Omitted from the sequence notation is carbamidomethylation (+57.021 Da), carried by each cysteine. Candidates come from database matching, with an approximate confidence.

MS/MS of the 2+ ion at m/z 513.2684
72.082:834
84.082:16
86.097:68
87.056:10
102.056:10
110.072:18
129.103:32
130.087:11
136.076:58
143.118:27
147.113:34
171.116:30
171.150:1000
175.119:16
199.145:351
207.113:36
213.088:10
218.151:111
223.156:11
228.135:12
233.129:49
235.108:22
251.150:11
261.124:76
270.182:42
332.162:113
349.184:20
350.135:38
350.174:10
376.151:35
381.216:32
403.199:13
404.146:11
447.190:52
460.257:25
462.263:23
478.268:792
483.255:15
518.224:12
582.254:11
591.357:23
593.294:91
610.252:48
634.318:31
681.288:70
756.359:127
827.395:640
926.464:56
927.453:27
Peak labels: y1 = 147.113, y2 = 218.151, y3 = 381.216, y4 = 478.268, y5 = 593.294, y6 = 756.359, y7 = 827.395, y8 = 926.464, b2 = 199.145, b3 = 270.182, y1-H2O = 129.103, y1-NH3 = 130.087, y4-H2O = 460.257, a2 = 171.150, internal AY-CO = 207.113, internal DP = 213.088, internal PY-CO = 233.129, internal AY = 235.108, internal PY = 261.124, internal PYA = 332.162, internal AYD = 350.135, internal YDP = 376.151, internal AYDP = 447.190, V immonium = 72.082, K-NH3 immonium = 84.082, Y immonium = 136.076
Sequence: VVAYDPYAK - high, 99%
Mods: none
Molecular formula: C49H72N10O14
Error: -0.7 ppm
Explained intensity: 90%
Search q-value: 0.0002
Protein match: Hydroxyacid dehydrogenase (HWQ14_06310, A0A7H8UBS4)
Residues: 170-178
Taxon: Enterobacter cloacae
Residues the ladder does not order: none

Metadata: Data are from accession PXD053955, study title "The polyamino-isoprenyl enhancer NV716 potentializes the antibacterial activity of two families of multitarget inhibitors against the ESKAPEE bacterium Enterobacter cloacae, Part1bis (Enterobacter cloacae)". Sample organism: Enterobacter cloacae. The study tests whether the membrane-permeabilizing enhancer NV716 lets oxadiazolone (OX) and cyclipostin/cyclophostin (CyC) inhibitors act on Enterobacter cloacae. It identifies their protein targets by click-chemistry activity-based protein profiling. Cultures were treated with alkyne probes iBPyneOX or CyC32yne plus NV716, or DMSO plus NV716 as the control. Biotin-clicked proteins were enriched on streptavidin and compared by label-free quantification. Sample details: strain: ATCC 23355; material: cell lysate; extract: streptavidin enrichment of click-labelled proteins. Protein cleavage by trypsin. Which instrument? Q Exactive Plus. Fragment peaks have been charge-reduced to 1+ wherever their charge could be determined.